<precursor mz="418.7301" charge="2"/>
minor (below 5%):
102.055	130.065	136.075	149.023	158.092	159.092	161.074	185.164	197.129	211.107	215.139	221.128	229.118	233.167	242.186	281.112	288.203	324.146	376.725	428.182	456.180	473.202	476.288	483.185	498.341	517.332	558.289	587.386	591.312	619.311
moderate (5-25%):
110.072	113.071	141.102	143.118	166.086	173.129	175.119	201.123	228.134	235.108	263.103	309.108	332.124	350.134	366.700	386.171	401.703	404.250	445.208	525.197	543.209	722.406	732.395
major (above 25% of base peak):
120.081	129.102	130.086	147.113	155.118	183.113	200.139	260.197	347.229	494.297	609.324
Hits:
* NIDFSLK (prob. 99%)
Mods: none; Mass error: +2.0 ppm; From protein: Apolipophorins (apolpp, Q9V496); Taxon: Drosophila melanogaster
Peak assignments:
- 120.081: imm(F)
- 129.102: y1-H2O
- 130.086: y1-NH3
- 147.113: y1
- 173.129: internal SL-CO
- 183.113: internal SL-H2O
- 200.139: a2
- 201.123: internal SL
- 211.107: b2-NH3
- 228.134: b2
- 229.118: internal ID
- 235.108: internal FS
- 242.186: y2-H2O
- 260.197: y2
- 263.103: internal DF
- 332.124: internal DFS-H2O
- 347.229: y3
- 350.134: internal DFS
- 473.202: b4-NH3
- 476.288: y4-H2O
- 494.297: y4
- 591.312: y5-H2O
- 609.324: y5
- 722.406: y6

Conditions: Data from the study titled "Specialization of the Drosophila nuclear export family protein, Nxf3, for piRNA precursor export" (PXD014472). The sample was taken from Drosophila melanogaster. Ovaries from about 100 w1118 flies lysed in RIPA buffer, Nxf3 immunoprecipitated with an antibody on protein A/G magnetic beads, trypsin-digested on beads, analysed on a Q Exactive HF and searched with SequestHT in Proteome Discoverer 2.2. Sample details: strain: w1118; material: ovary; genotype: wild type (control); time: 3-5 days old; treatment: Nxf3 immunoprecipitation; extract: anti-Nxf3 immunoprecipitate, on-bead trypsin digest. Protein digestion was performed with trypsin. MS2 spectra: HCD, acquired on Q Exactive HF.